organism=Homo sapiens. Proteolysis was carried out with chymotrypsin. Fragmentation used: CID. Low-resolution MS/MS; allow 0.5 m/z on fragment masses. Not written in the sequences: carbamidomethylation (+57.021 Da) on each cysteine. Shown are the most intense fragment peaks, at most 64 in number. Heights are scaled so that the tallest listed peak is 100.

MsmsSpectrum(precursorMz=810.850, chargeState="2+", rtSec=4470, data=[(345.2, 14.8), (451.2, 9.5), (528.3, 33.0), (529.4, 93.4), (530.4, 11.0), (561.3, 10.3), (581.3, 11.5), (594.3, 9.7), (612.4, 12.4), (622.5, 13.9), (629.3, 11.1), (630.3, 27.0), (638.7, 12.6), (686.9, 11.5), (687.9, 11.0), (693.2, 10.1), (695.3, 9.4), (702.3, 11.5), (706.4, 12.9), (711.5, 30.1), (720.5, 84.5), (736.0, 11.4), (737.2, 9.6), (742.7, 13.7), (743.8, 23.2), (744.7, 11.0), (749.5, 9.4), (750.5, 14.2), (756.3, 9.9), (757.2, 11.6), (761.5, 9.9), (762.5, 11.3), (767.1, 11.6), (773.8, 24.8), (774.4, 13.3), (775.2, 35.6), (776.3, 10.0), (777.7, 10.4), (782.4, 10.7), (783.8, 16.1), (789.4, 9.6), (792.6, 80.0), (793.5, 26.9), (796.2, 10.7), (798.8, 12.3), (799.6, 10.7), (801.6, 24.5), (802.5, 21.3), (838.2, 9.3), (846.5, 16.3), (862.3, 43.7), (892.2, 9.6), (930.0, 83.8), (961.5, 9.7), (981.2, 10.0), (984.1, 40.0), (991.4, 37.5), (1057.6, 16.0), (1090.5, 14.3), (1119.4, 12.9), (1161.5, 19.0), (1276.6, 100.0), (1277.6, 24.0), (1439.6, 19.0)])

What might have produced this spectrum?
TISSLQSEDEADYY
Match probability: 99%
Competing matches: none

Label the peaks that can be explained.
345.2: y2+
775.2: y6+
991.4: y8+
1119.4: y9+
630.3: b6+
846.5: b8+
961.5: b9+
1090.5: b10+
1161.5: b11+
1276.6: b12+
1439.6: b13+
757.2: y6-H2O+
612.4: b6-H2O+
776.3: y6+ isotope
1277.6: b12+ isotope

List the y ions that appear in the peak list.
y2, y6, y8 and y9.